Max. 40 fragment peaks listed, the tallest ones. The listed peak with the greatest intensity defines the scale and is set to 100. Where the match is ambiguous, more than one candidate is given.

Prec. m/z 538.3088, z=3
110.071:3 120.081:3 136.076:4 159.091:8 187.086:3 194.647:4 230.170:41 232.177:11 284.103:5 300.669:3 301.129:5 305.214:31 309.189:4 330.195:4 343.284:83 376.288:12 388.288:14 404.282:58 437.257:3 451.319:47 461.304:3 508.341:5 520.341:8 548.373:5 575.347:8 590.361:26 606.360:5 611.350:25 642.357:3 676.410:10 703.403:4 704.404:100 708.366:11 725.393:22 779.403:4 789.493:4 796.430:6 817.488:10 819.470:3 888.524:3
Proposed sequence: [TMTpro]-VWNLANC[Carbamidomethyl]K[TMTpro]
Match probability: 99%
Other candidates: none found
Modified residues: a TMTpro tag on the N-terminus, carbamidomethylation on C7 and a TMTpro tag on K8
Molecular formula: C60[13C]14H119N15[15N]4O18S
Calculated monoisotopic mass: 1611.9052 Da
Precursor error: -0.4 ppm
Share of listed intensity explained: 62%
Organism: Mus musculus
Interpreted peaks:
704.404  b3
404.282  b1
451.319  y1
305.214  cleaved tag
590.361  b2
611.350  y2
725.393  y3
376.288  a1
708.366  y3-NH3
817.488  b4
676.410  a3
159.091  Imm-W
796.430  y4
301.129  int(WN)
779.403  y4-NH3
789.493  a4
888.524  b5

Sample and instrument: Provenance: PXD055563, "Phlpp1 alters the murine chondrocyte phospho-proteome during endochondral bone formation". The origin of the sample is Mus musculus. Experimental condition: material: chondrocytes; extract: total protein (unenriched); fraction: 09. The proteins had been digested by trypsin. For these measurements the instrument was Orbitrap Fusion Lumos.